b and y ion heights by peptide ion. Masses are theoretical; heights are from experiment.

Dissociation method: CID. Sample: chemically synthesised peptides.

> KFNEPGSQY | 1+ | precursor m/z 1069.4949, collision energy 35
310.140 10 y(2)
390.214 10 b(3)
397.172 10 y(3)
454.193 13 y(4)
519.256 147 b(4)
551.246 999 y(5)
616.309 17 b(5)
673.330 38 b(6)
680.289 56 y(6)
760.362 201 b(7)
794.332 25 y(7)
888.421 482 b(8)
941.400 54 y(8)

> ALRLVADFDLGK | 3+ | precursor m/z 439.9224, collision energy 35
147.113 17 y(1)
159.113 23 y(3)^2
171.118 21 b(3)^2
185.128 172 b(2)
204.134 101 y(2)
216.626 15 y(4)^2
227.660 20 b(4)^2
277.195 584 b(5)^2
290.160 349 y(5)^2
312.713 509 b(6)^2
317.218 321 y(3)
341.230 138 b(3)
347.674 529 y(6)^2
370.227 592 b(7)^2
383.193 848 y(7)^2
432.245 545 y(4)
443.761 2 b(8)^2
454.314 145 b(4)
501.274 182 b(9)^2
553.382 892 b(5)
557.816 71 b(10)^2
567.319 530 y(10)^2
579.314 798 y(5)
586.327 44 b(11)^2
624.419 450 b(6)
694.341 999 y(6)
739.446 258 b(7)
765.378 947 y(7)
864.446 10 y(8)
886.515 8 b(8)
1001.541 15 b(9)

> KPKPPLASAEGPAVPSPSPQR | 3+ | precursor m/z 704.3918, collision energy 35
200.619 1 y(3)^2
226.155 5 b(2)
244.135 1 y(4)^2
292.661 5 y(5)^2
303.178 1 y(2)
331.223 1 b(6)^2
336.177 2 y(6)^2
354.250 3 b(3)
384.704 42 y(7)^2
400.230 7 y(3)
410.258 1 b(8)^2
434.238 7 y(8)^2
445.777 5 b(9)^2
451.303 1 b(4)
487.262 3 y(4)
510.298 20 b(10)^2
518.283 39 y(10)^2
538.809 43 b(11)^2
546.793 21 y(11)^2
584.315 28 y(5)
587.335 8 b(12)^2
611.315 5 y(12)^2
622.854 74 b(13)^2
646.833 3 y(13)^2
661.440 6 b(6)
671.347 18 y(6)
672.388 999 b(14)^2
690.349 8 y(14)^2
720.914 6 b(15)^2
725.868 2 y(15)^2
732.477 7 b(7)
764.430 22 b(16)^2
768.400 482 y(7)
782.410 1 y(16)^2
812.956 2 b(17)^2
819.509 4 b(8)
856.473 11 b(18)^2
867.468 24 y(8)
879.463 5 y(18)^2
890.546 6 b(9)
938.505 4 y(9)
943.510 11 y(19)^2
969.028 5 b(20)^2
992.037 2 y(20)^2
1019.588 18 b(10)
1035.558 21 y(10)
1076.610 19 b(11)
1092.580 12 y(11)
1173.663 1 b(12)
1221.622 3 y(12)
1244.700 3 b(13)
1292.659 1 y(13)
1343.768 18 b(14)
1379.691 1 y(14)
1450.729 1 y(15)
1527.853 1 b(16)

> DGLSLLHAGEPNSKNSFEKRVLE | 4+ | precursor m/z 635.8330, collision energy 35
215.475 1 y(5)^3
258.489 56 y(6)^3
261.145 6 y(2)
286.140 53 b(3)
322.708 20 y(5)^2
336.522 1 y(8)^3
360.213 6 y(3)
373.172 29 b(4)
374.536 9 y(9)^3
387.229 2 y(6)^2
404.222 3 b(8)^2
417.235 1 y(10)^3
432.732 5 b(9)^2
446.245 4 y(11)^3
473.912 8 b(14)^3
484.260 12 y(12)^3
486.256 20 b(5)
497.254 17 b(10)^2
504.280 8 y(8)^2
516.611 999 y(13)^3
540.937 6 b(16)^3
545.780 5 b(11)^2
561.301 33 y(9)^2
578.632 66 y(15)^3
589.960 1 b(17)^3
599.340 51 b(6)
602.801 172 b(12)^2
625.349 11 y(10)^2
644.409 30 y(5)
646.318 3 b(13)^2
668.865 63 y(11)^2
675.673 11 b(19)^3
685.692 596 y(18)^3
710.365 6 b(14)^2
725.886 53 y(12)^2
736.399 20 b(7)
767.386 13 b(15)^2
773.452 26 y(6)
774.412 368 y(13)^2
798.424 34 b(22)^3
807.436 23 b(8)
809.099 68 y(22)^3
810.902 6 b(16)^2
838.934 15 y(14)^2
864.457 13 b(9)
867.444 144 y(15)^2
884.437 1 b(17)^2
902.963 213 y(16)^2
920.520 6 y(7)
948.958 8 b(18)^2
971.492 51 y(17)^2
993.500 142 b(10)
1007.552 8 y(8)
1028.035 14 y(18)^2
1084.577 1 y(19)^2
1121.595 7 y(9)
1204.596 2 b(12)
1249.690 1 y(10)
1336.722 1 y(11)
1676.860 1 y(14)

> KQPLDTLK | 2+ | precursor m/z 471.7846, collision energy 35
147.113 17 y(1)
257.161 74 b(2)
260.197 13 y(2)
295.181 3 y(5)^2
342.190 1 b(6)^2
343.708 9 y(6)^2
354.214 2 b(3)
361.245 167 y(3)
398.732 121 b(7)^2
407.737 8 y(7)^2
467.298 1 b(4)
476.271 14 y(4)
582.325 118 b(5)
589.356 13 y(5)
683.372 7 b(6)
686.408 999 y(6)
796.456 105 b(7)
814.467 212 y(7)

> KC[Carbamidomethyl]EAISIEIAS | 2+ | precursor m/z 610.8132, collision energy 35
177.087 9 y(2)
289.133 4 b(2)
290.171 17 y(3)
345.168 3 b(6)^2
418.175 9 b(3)
419.214 50 y(4)
466.231 85 b(8)^2
489.213 33 b(4)
522.773 274 b(9)^2
532.298 35 y(5)
558.292 999 b(10)^2
602.297 519 b(5)
619.330 39 y(6)
689.329 26 b(6)
732.414 18 y(7)
802.413 101 b(7)
803.451 53 y(8)
931.455 137 b(8)
932.494 58 y(9)
1044.539 128 b(9)
1092.524 13 y(10)
1115.577 8 b(10)

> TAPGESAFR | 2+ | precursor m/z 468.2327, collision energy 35
173.092 31 b(2)
175.119 2 y(1)
270.145 3 b(3)
305.153 1 y(5)^2
322.187 4 y(2)
327.166 1 b(4)
382.190 999 y(7)^2
393.224 3 y(3)
417.709 6 y(8)^2
456.209 6 b(5)
480.257 6 y(4)
543.241 2 b(6)
609.299 2 y(5)
614.278 2 b(7)
666.321 5 y(6)
761.346 3 b(8)
763.373 118 y(7)
834.410 1 y(8)

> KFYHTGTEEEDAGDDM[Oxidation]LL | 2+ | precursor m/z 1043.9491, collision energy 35
392.221 45 y(3)
439.234 21 b(3)
507.248 30 y(4)
547.251 3 b(9)^2
576.293 97 b(4)
622.275 18 y(5)
669.286 28 b(11)^2
677.341 20 b(5)
679.297 41 y(6)
704.804 6 b(12)^2
733.315 22 b(13)^2
734.362 26 b(6)
750.334 155 y(7)
790.829 44 b(14)^2
835.410 31 b(7)
848.342 162 b(15)^2
865.361 72 y(8)
906.367 21 y(16)^2
921.860 305 b(16)^2
964.452 313 b(8)
978.402 999 b(17)^2
979.902 342 y(17)^2
994.403 31 y(9)
1093.495 98 b(9)
1123.446 29 y(10)
1222.537 113 b(10)
1252.489 19 y(11)
1337.564 340 b(11)
1353.536 14 y(12)
1408.602 147 b(12)
1410.558 23 y(13)
1465.623 51 b(13)
1511.605 53 y(14)
1580.650 142 b(14)
1648.664 32 y(15)
1695.677 131 b(15)
1811.728 6 y(16)
1842.712 5 b(16)
1958.796 12 y(17)

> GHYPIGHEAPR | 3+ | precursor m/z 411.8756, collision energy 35
175.119 12 y(1)
195.088 378 b(2)
228.106 1 b(4)^2
272.172 26 y(2)
284.648 1 b(5)^2
305.159 114 y(5)^2
313.158 2 b(6)^2
333.670 86 y(6)^2
343.209 125 y(3)
358.151 225 b(3)
381.688 146 b(7)^2
390.212 52 y(7)^2
438.738 482 y(8)^2
446.209 92 b(8)^2
455.204 13 b(4)
472.251 235 y(4)
481.728 31 b(9)^2
520.270 999 y(9)^2
530.254 9 b(10)^2
568.288 44 b(5)
588.799 2 y(10)^2
609.310 31 y(5)
625.309 47 b(6)
666.332 121 y(6)
762.368 4 b(7)
779.416 33 y(7)
876.469 4 y(8)
962.448 1 b(9)